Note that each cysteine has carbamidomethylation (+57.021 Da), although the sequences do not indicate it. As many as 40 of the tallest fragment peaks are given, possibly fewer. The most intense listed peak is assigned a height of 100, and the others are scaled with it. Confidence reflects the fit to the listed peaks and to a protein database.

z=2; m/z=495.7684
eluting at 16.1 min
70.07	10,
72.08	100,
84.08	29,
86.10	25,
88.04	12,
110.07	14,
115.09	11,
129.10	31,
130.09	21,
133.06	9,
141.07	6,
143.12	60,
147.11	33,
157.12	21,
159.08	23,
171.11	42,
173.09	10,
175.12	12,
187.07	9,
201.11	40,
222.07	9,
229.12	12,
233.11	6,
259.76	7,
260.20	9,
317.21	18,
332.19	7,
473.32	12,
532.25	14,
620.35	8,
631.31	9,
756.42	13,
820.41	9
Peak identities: y1 +K at 147.11, y2 +I at 260.20, y3 +G at 317.21, y6 +M[Oxidation]GV at 620.35, y8 +AE at 820.41, b2 +VA at 171.11, y1-H2O at 129.10, y1-NH3 at 130.09, a2 at 143.12, imm. V at 72.08, imm. K-NH3 at 84.08, imm. L/I at 86.10
Ranked matches:
1. VAAEM[Oxidation]GVGIK: secure
PTMs: oxidation on M5 | Monoisotopic mass: 989.5216 Da | Precursor mass error: +0.7 ppm | Bonds covered: 5 of 9 | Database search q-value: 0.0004 | Protein's organism: Streptococcus pneumoniae

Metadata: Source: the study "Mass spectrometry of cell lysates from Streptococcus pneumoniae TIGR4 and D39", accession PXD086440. The study covers Streptococcus pneumoniae TIGR4 and Streptococcus pneumoniae D39. Experimental condition: strain: TIGR4; genotype: wild type; material: cell lysate; extract: size-exclusion fractions 4-5, >10 kDa, SDS-PAGE band. Proteolysis was carried out with trypsin. The experiment used Q Exactive HF as its mass spectrometer.